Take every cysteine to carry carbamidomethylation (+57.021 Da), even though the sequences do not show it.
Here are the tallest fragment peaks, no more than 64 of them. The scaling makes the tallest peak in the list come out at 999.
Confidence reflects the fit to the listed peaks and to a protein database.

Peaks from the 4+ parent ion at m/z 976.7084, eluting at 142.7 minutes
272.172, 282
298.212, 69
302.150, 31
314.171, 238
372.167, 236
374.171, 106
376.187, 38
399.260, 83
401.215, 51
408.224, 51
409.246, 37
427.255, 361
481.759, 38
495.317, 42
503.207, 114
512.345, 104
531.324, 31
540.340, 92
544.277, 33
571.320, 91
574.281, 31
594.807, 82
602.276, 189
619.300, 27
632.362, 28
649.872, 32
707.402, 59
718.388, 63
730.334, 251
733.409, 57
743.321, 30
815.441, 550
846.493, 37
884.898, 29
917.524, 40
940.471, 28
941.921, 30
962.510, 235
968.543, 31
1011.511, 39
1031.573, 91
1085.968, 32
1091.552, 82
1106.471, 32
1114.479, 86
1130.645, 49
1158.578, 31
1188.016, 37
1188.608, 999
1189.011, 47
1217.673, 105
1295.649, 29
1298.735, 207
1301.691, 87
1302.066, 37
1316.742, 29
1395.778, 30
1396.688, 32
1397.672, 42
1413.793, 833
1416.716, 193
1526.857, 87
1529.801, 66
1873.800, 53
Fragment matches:
272.172: y2 +PR
401.215: y3 +E
571.320: y5 +GL
718.388: y6 +F
815.441: y7 +P
408.224: y7^2+
962.510: y8 +F
481.759: y8^2+
1091.552: y9 +E
1188.608: y10 +P
594.807: y10^2+
1301.691: y11 +L
1416.716: y12 +D
1529.801: y13 +I
372.167: b3 +AHY
503.207: b4 +M
602.276: b5 +V
730.334: b6 +Q
940.471: b8 +PL
1011.511: b9 +A
1158.578: b10 +F
1396.688: b12 +HT
884.898: b15^2+ +PDC
941.921: b16^2+ +N
1085.968: b18^2+ +CQ
1114.479: b19^2+ +G
743.321: b19^3+
1188.016: b20^2+ +F
1302.066: b22^2+ +ID
574.281: a5
302.150: int PFG
374.171: int PEF
376.187: int FID
544.277: int PFGLE
Assignment: AHYMVQPLAFHTPDCNCQGFIDLPEFPFGLEPR
Confidence: very strong
Modified residues: only the fixed ones
Chemical formula: C178H255N45O49S3
Backbone bonds with an ion: 23 of 32
Precursor neutral mass: 3902.804 Da
Residues whose order the peaks leave open: A1-Y3, P7-L8, H11-T12, P13-C15, C17-Q18, G29-L30, P32-R33
Likely interfering peptide: LLAELPVSVNALTGVDLTK, 2+, precursor 977.07. Ions: b3 298.212, b4 427.255, b5 540.340, y6 632.362, y7 733.409, y8 846.493, y9 917.524, y10 1031.573, y11 1130.645, y12 1217.673, y13 1316.742, y14 1413.793

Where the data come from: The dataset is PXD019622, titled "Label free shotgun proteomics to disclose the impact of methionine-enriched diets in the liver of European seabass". Species of origin: Dicentrarchus labrax. Recorded for this sample: material: liver; time: 85 days of feeding. Digestion of the proteins employed trypsin. Measurements were performed with Q Exactive as the instrument.